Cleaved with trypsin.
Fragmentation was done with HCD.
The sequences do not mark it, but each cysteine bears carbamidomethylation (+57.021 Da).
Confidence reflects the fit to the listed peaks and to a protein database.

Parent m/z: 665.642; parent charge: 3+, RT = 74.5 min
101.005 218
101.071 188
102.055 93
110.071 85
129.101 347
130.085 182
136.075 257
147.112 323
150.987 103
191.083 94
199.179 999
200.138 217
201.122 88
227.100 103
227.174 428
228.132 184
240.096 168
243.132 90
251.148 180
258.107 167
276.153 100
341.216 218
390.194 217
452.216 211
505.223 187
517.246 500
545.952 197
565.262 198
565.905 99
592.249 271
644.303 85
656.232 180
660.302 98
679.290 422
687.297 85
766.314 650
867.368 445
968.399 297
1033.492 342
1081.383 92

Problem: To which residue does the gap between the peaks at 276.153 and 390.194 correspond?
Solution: A residue mass of 114.043, that of asparagine (N), matches the observed gap of 114.041.

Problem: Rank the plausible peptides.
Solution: IINLDNESQTTSSSN(+0.98)NEK (prob. 90%) / IINLDNESQTTSSSNN(+0.98)EK (prob. 10%)
Too few site-determining ions to place the modification firmly.

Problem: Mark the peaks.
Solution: 199.179 [a2], 766.314 [y7], 867.368 [y8], 227.174 [b2], 679.290 [y6], 129.101 [y1-18], 147.112 [y1], 968.399 [y9], 592.249 [y5], 341.216 [b3], 200.138 [internal IN-28], 390.194 [y3], 101.071 [imm Q], 505.223 [y4], 228.132 [internal IN], 130.085 [y1-17], 276.153 [y2], 102.055 [imm E]

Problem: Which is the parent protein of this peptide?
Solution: WD repeat-containing protein 48 (WDR48, Q8TAF3), residues 604 to 621.

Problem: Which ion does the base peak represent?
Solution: At m/z 199.179 the ion is a2, which denotes the first 2 residues (II), charge 1+, minus CO.